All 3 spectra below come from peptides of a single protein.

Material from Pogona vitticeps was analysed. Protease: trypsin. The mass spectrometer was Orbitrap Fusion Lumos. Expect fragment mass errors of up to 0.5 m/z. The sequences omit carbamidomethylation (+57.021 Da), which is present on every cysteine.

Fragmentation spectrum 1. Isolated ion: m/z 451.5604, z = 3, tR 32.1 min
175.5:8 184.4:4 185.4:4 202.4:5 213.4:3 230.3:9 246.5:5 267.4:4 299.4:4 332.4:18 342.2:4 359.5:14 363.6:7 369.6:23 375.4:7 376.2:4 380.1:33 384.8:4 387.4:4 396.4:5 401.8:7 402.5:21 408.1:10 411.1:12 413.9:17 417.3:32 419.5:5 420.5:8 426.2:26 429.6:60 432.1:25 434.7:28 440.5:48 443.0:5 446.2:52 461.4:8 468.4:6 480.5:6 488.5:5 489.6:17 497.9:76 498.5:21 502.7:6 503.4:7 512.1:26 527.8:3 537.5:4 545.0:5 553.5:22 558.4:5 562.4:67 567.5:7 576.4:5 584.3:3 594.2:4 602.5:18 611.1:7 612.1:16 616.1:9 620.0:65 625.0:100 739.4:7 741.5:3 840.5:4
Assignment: NDEHVRNELAR
How sure: almost certain, 99%
Fragment annotation:
- b(8)++ or y(8)++, 497.9
- y(9)++, 562.4
- y(10)++, 620.0
- y(7)++, 429.6
- y(6)++, 380.1
- y(9)-H2O++, 553.5
- b(8)+++ or y(8)+++, 332.4
- y(5), 602.5
- y(10)+++, 413.9
- y(3), 359.5
- b(2), 230.3
- y(1), 175.5
- y(2), 246.5
- a(2), 202.4
- y(4), 488.5

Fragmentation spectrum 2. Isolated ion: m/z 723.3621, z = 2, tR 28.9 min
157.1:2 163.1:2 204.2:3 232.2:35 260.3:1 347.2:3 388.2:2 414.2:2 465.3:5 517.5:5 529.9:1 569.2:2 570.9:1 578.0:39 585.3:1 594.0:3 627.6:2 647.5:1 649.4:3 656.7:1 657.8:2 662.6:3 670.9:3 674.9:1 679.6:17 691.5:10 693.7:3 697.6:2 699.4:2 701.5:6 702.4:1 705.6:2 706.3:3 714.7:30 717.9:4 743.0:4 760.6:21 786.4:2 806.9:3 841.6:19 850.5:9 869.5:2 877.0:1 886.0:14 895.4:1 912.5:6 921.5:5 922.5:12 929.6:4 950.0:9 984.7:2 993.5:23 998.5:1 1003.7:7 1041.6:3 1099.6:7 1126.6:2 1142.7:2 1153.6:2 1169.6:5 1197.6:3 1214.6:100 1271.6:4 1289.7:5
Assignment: MKQEPVRTEDGR
How sure: almost certain, 99%
Fragment annotation:
- b(10), 1214.6
- y(2) or a(2), 232.2
- precursor-H2O++, 714.7
- b(9), 1099.6
- y(8)-NH3, 912.5
- y(8)++, 465.3
- y(10)-NH3, 1169.6
- b(11), 1271.6
- y(8), 929.6
- y(3), 347.2
- y(10)++, 594.0
- y(9)-NH3, 1041.6
- b(10)-NH3, 1197.6
- y(11)++, 657.8
- y(1)-H2O, 157.1
- b(7), 869.5
- b(3), 388.2

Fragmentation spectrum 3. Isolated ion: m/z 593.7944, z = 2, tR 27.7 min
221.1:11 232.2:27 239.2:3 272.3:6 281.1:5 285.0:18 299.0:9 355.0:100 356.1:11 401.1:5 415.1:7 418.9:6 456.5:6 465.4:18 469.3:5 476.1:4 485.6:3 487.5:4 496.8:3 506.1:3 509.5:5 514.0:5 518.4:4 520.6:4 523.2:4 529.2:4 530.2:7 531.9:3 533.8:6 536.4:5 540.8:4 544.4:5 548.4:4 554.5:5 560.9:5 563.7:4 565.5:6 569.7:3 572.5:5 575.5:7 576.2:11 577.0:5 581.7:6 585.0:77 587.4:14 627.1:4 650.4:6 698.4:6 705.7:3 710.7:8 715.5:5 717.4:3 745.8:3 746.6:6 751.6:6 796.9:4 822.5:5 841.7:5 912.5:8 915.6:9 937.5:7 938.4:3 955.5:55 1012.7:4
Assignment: QEPVRTEDGR
How sure: almost certain, 99%
Fragment annotation:
- b(3), 355.0
- precursor-H2O++, 585.0
- b(8), 955.5
- y(2), 232.2
- y(8)++, 465.4
- b(3) iso1, 356.1
- y(8)-NH3, 912.5
- b(8)-H2O, 937.5
- b(7)-H2O, 822.5
- y(4), 476.1

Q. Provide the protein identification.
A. Rho-related GTP-binding protein RhoB (RHOB, A0A6J0SU84).

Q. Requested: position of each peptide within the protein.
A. NDEHVRNELAR (123-133), MKQEPVRTEDGR (134-145), QEPVRTEDGR (136-145).

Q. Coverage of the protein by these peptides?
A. 23 of its 196 residues (12%).